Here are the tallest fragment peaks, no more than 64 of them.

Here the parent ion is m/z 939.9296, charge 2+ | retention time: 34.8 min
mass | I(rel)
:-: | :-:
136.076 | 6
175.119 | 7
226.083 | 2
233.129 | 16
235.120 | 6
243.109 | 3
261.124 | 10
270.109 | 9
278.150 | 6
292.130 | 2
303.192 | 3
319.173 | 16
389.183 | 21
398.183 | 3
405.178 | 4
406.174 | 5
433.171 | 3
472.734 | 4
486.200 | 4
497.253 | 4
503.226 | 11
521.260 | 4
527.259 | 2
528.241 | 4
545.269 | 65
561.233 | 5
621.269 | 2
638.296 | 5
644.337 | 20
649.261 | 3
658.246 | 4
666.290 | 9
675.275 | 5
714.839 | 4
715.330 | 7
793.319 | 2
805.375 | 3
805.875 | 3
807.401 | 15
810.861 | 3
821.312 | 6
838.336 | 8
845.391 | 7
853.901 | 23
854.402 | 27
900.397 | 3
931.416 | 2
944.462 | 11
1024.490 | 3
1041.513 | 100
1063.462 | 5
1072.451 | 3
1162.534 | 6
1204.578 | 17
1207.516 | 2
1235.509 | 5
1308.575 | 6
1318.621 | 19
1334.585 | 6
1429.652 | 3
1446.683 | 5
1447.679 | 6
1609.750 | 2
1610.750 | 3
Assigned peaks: 175.119 is y1, 319.173 is y3, 545.269 is y5, 644.337 is y6, 807.401 is y7, 944.462 is y8, 472.734 is y8^2, 1041.513 is y9, 521.260 is y9^2, 1204.578 is y10, 1318.621 is y11, 1446.683 is y12, 1609.750 is y13, 805.375 is y13^2, 853.901 is y14^2, 270.109 is b3, 433.171 is b4, 561.233 is b5, 675.275 is b6, 838.336 is b7, 1072.451 is b9, 1235.509 is b10, 1334.585 is b11, 527.259 is y5-H2O, 528.241 is y5-NH3, 1024.490 is y9-NH3, 1429.652 is y12-NH3, 714.839 is y12-H2O^2, 715.330 is y12-NH3^2, 845.391 is y14-NH3^2, 658.246 is b6-NH3, 821.312 is b7-NH3, 405.178 is a4, 1207.516 is a10, 931.416 is parent-NH3^2, 233.129 is internal PY-CO, 235.120 is internal PH, 243.109 is internal QN, 261.124 is internal PY, 292.130 is internal YQ, 389.183 is internal PYQ, 398.183 is internal YPH, 406.174 is internal YQN, 497.253 is internal PHYV, 503.226 is internal PYQN, 666.290 is internal PYQNY, 136.076 is immonium Y, 805.875 is y13^2 isotope, 854.402 is y14^2 isotope, 1447.679 is y12 isotope, 1610.750 is y13 isotope
Best hit: GDPYQNYPHYVPEGSR
Reliability: very strong
Chemical formula: C84H115N23O27
Calculated mass: 1877.8333 Da
Matched intensity: 92%
Bonds covered: 12 of 15
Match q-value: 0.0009
Neutral mass: 1877.845 Da
Residues the ladder does not order: G1-D2, P12-E13, G14-S15

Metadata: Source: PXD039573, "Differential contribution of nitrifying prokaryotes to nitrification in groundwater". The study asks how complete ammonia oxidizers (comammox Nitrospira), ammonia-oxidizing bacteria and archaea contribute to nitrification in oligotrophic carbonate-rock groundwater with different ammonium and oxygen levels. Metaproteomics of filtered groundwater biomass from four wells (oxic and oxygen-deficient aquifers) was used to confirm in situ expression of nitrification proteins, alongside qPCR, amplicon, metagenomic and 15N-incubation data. The sample: material: groundwater filter biomass (0.2 µm); setting: karstic carbonate rock aquifer groundwater; extract: phenol-chloroform protein extract, in-gel tryptic digest. enzyme=trypsin. Instrument and fragmentation method: Q Exactive HF, HCD.